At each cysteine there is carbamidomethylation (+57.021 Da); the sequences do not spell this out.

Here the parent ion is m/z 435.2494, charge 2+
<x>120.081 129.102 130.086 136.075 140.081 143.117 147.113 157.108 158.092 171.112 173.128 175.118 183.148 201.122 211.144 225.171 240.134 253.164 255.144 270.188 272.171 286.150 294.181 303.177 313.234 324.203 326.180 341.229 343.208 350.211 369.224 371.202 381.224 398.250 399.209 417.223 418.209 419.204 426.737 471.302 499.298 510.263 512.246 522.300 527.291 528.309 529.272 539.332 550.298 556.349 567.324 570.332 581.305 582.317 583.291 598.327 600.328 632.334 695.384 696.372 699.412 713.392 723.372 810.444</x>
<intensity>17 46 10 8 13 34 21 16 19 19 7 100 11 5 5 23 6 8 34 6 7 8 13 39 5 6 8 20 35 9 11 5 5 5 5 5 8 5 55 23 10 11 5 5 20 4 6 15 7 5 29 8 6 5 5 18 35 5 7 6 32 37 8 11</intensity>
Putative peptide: RLQEAPR (strong); RLAPEQR (very weak)
Calculated monoisotopic mass: 868.4879 Da; Mass error: -4.2 ppm; Matched intensity: 43%; Backbone bonds with an ion: 6 of 6; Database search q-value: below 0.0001; Source protein: Ribonuclease P protein subunit p40 (Rpp40, Q8R1F9); Species: Mus musculus; Observed mass: 868.484 Da; Order taken from the database: none
Identified fragments for the first candidate:
  175.118 y1
  272.171 y2
  343.208 y3
  713.392 y6
  270.188 b2
  398.250 b3
  527.291 b4
  598.327 b5
  695.384 b6
  157.108 y1-18
  158.092 y1-17
  255.144 y2-17
  326.180 y3-17
  696.372 y6-17
  253.164 b2-17
  381.224 b3-17
  510.263 b4-17
  581.305 b5-17
  499.298 a4
  570.332 a5
  426.737 parent-17^2+

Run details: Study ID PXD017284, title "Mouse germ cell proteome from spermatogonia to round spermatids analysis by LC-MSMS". The sample comes from Mus musculus. Conditions of this sample: material: male germ cells; fraction: fraction 1. The peptides result from digestion with trypsin. Tandem mass spectra were obtained on Q Exactive HF by means of HCD fragmentation.